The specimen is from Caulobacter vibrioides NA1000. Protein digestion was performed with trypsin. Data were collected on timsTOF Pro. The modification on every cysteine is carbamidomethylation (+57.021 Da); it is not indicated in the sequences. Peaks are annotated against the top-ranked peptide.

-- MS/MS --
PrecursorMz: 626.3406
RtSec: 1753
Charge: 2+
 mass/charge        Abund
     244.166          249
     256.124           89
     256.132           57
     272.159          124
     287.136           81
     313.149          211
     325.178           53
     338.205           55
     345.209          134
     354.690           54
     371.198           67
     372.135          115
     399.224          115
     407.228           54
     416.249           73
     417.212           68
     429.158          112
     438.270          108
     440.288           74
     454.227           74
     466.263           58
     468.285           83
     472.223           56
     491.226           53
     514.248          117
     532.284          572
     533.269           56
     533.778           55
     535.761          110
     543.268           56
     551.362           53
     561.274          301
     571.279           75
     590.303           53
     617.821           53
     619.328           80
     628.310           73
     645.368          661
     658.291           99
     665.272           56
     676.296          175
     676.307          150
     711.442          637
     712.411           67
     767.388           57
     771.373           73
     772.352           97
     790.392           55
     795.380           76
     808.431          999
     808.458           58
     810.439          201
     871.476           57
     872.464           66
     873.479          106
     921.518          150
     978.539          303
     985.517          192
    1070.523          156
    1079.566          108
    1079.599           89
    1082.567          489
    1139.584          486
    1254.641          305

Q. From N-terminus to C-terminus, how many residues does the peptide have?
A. It has 12 residues.

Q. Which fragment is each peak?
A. 532.28 [y5], 645.37 [y6 +L], 808.43 [y7 +Y], 921.52 [y8 +I], 978.54 [y9 +G], 256.13 [b3-H2O], 313.15 [b4-H2O], 617.82 [parent-NH3^2], 272.16 [internal TGI], 287.14 [internal TNA]

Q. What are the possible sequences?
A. TATGIYLTNAAR, probability 99%

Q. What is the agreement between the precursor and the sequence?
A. By calculation the m/z is 626.3382, which means an error of +3.8 ppm.

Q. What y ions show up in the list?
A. y5, y6, y7, y8 and y9.